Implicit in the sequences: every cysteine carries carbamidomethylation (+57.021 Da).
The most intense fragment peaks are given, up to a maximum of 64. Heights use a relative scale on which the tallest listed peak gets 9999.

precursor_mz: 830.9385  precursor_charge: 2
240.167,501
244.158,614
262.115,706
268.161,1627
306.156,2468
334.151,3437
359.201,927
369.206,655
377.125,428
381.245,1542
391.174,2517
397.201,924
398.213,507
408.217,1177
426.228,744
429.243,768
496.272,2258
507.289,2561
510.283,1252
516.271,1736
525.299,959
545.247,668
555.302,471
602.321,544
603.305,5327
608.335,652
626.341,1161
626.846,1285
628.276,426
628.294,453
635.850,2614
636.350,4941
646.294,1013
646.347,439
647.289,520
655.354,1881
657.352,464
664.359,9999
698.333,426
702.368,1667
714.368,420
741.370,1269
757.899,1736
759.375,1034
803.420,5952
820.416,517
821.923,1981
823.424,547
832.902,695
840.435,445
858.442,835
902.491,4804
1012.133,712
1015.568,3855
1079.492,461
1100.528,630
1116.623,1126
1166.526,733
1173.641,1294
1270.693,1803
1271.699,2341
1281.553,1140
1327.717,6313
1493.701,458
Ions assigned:
- 803.420: y6
- 902.491: y7 +V
- 1015.568: y8 +L
- 1173.641: y10 +AS
- 702.368: y12++ +TE
- 646.294: b6
- 759.375: b7 +L
- 858.442: b8 +V
- 757.899: y13-NH3++
- 628.294: b6-H2O
- 741.370: b7-H2O
- 840.435: b8-H2O
- 821.923: parent-H2O++
Sequence: EKTEASLVWFTPPR
Posterior probability: 0.65
Other contenders: other (0.35)
Neutral mass: 1659.862 Da

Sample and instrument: The origin of the sample is Homo sapiens. Sample details: strain: FreeStyle 293-F; material: cells; treatment: vehicle (DMSO); time: 10 min. Enzyme: trypsin.